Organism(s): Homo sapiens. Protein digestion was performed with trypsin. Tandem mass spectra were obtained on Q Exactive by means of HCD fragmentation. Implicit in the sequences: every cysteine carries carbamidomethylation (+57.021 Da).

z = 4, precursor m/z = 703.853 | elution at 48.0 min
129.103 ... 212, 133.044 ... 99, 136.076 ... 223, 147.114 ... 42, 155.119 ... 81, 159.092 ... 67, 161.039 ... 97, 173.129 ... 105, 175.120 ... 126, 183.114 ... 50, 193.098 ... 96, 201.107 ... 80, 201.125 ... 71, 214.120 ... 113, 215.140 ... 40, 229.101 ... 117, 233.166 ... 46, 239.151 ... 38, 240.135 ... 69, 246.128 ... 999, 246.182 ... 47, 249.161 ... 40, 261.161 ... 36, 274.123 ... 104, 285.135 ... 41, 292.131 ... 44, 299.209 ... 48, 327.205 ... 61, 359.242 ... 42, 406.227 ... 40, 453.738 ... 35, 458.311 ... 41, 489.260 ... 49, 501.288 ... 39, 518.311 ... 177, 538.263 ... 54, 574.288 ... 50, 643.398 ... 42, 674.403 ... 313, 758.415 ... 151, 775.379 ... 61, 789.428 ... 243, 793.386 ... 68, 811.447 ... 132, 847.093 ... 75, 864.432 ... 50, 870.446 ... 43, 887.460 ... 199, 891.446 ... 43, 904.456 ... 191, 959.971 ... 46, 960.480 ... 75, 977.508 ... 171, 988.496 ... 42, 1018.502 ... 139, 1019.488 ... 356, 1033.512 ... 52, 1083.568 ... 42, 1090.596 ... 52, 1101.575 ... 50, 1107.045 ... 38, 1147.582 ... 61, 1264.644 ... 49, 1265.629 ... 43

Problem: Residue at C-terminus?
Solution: Arginine (R)

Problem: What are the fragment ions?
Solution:
mz,ion
175.12,y(1)
518.31,y(4)
674.40,y(6)
789.43,y(7)
904.46,y(8)
1019.49,y(9)
1147.58,y(10)
574.29,y(10)^2
891.45,y(15)^2
959.97,y(16)^2
1033.51,y(17)^2
1107.05,y(18)^2
847.09,y(22)^3
274.12,b(2)
501.29,y(4)-NH3
133.04,a(1)
246.13,a(2)
214.12,internal GGV
215.14,internal TL
233.17,internal IF-CO
261.16,internal IF
285.14,internal FH
292.13,internal YQ
327.21,internal IGGV
136.08,Y immonium
960.48,y(16)^2+i

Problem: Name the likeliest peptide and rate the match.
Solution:
1. CIGGVIFFHETLYQKDDN[Deamidated]GVPFVR, probability 0.99

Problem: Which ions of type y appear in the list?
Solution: y1, y4, y6, y7, y8, y9, y10, y15, y16, y17, y18 and y22.

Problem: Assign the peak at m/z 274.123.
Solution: Peak at m/z 274.123, assigned b(2): the first 2 residues (CI), charge 1+.